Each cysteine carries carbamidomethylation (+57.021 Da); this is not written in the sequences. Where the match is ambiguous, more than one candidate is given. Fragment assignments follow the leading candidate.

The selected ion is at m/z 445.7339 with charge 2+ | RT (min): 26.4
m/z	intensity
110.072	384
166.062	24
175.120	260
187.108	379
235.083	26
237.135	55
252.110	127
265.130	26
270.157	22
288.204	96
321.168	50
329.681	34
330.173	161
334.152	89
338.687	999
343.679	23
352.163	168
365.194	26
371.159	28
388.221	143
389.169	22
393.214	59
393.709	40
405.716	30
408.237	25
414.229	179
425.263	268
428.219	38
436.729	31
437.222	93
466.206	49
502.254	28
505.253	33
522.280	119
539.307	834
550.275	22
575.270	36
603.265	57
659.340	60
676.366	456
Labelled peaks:
175.120  y1 +R
288.204  y2 +I
425.263  y3 +H
539.307  y4 +N
270.157  y4^2+
676.366  y5 +H
338.687  y5^2+
388.221  y6^2+ +V
352.163  b3 +DVH
466.206  b4 +N
603.265  b5 +H
408.237  y3-17
522.280  y4-17
659.340  y5-17
330.173  y5-17^2+
334.152  b3-18
187.108  a2
575.270  a5
436.729  precursor-18^2+
437.222  precursor-17^2+
237.135  internal VH
252.110  internal HN
365.194  internal NHI
389.169  internal HNH
502.254  internal HNHI
110.072  H immonium
Candidate: DVHNHIR
Reliability: 99%
Modified residues: none
Elemental formula: C37H59N15O11
Mass error: +1.6 ppm
Matched intensity: 89%
Bond coverage: 6 of 6
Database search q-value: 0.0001
Source protein: Methionyl-tRNA formyltransferase (fmt, Q2KD50)
Position in protein: 222-228
Organism: Rhizobium etli
Precursor neutral mass: 889.453 Da

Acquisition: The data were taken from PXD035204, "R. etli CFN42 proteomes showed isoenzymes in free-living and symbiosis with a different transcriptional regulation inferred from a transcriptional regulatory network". In terms of species, the sample is from Rhizobium etli CFN 42. Conditions of this sample: strain: CFN42; material: free-living cells; setting: free-living culture; time: 6 h growth; medium: minimal medium with ammonium chloride and succinate. The sample was digested using trypsin. The measurements used LTQ as the mass spectrometer and HCD for fragmentation.